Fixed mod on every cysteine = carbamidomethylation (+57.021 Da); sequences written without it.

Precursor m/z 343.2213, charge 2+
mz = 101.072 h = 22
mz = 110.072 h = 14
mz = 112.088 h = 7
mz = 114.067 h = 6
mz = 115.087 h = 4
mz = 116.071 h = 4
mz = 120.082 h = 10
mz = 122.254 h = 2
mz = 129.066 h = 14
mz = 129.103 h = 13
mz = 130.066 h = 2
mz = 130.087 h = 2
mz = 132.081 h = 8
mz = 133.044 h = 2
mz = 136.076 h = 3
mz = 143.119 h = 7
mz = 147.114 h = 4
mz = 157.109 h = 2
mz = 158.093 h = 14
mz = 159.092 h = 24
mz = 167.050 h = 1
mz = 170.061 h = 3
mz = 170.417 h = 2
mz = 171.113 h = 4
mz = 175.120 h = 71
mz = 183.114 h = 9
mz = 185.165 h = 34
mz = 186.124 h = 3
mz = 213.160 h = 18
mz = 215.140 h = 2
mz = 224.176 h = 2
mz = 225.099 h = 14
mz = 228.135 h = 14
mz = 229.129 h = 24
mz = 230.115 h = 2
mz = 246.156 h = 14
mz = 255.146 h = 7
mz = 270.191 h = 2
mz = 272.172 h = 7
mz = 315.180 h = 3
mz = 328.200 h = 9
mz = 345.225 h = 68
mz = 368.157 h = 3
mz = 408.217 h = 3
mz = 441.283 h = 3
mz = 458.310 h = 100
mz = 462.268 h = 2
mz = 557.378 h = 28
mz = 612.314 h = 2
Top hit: GAVLVAR (confidence 0.99)
Mods: none; Formula: C30H56N10O8; Calculated monoisotopic mass: 684.4283 Da; Precursor mass error: -0.3 ppm; Matched intensity: 74%; Backbone bonds with an ion: 5 of 6; From protein: Clustered mitochondria protein homolog (clu1, Q7RY84); Protein's organism: Neurospora crassa; Observed mass: 684.428 Da; Order taken from the database: G1-A2
Marked peaks:
101.07,a2
112.09,R-NH3 immonium
129.07,b2
143.12,int(AV-CO)
157.11,y1-H2O
158.09,y1-NH3
171.11,int(AV)
175.12,y1
185.17,int(VL-CO)
213.16,int(VL)
228.14,b3
229.13,y2-NH3
246.16,y2
328.20,y3-NH3
345.23,y3
441.28,y4-NH3
458.31,y4
557.38,y5

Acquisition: This one is from Neurospora crassa. Sample conditions: strain: FGSC 2489; genotype: wild type; medium: Vogel's salts, pre-grown on 2% sucrose; treatment: cellobiose; dose: 0.5%; time: 2 minute. The peptides come from proteins digested with trypsin. The spectra were recorded on Q Exactive.